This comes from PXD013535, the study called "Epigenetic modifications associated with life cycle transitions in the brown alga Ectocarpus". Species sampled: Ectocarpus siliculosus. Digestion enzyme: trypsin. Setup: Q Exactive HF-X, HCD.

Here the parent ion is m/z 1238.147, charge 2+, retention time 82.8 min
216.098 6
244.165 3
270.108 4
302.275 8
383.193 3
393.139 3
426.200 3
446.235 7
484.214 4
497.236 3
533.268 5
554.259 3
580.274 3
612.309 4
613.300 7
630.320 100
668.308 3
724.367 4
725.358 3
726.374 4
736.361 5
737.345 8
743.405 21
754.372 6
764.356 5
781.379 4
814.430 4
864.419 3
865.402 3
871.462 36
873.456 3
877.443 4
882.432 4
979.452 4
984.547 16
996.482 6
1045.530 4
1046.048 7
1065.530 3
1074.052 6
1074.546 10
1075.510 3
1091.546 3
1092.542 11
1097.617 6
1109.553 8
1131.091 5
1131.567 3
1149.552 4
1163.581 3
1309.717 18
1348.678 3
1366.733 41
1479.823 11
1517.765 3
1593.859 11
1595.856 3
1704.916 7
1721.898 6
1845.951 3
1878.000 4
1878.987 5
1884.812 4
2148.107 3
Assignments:
y4	446.235
y5	533.268
y6	630.320
y7	743.405
y8	814.430
y9	871.462
y10	984.547
y11	1097.617
y13	1309.717
y14	1366.733
y15	1479.823
y16	1593.859
y17	1721.898
y19	1878.000
y21^2	1045.530
y22^2	1074.052
b2	216.098
b8	754.372
b9	882.432
b10	996.482
b11	1109.553
b19	1845.951
y6-H2O	612.309
y6-NH3	613.300
y7-NH3	726.374
y17-NH3	1704.916
y22-NH3^2	1065.530
b6-H2O	580.274
b8-H2O	736.361
b8-NH3	737.345
b9-H2O	864.419
b9-NH3	865.402
b10-NH3	979.452
b11-H2O	1091.546
b11-NH3	1092.542
b12-NH3	1149.552
internal GPD	270.108
internal LGPD	383.193
internal PSGNQ	484.214
internal PDGVQ	497.236
y22^2 isotope	1074.546
y19 isotope	1878.987
Potential peptides:
1) NTLGPDGVQNLGPDIIGALPSGNQK [confident, 99%]
Modified residues: none
Elemental formula: C106H175N31O37
Explained intensity: 84%
Bonds covered: 17 of 24
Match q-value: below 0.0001
Source protein: Uncharacterized protein (Esi_0231_0015, D7FSC2)
Location: 659-683
Organism: Ectocarpus siliculosus
Measured neutral mass: 2474.279 Da
Stretches of unproven order: N1-T2, P5-D6, G7-V8, P13-D14, G22-K25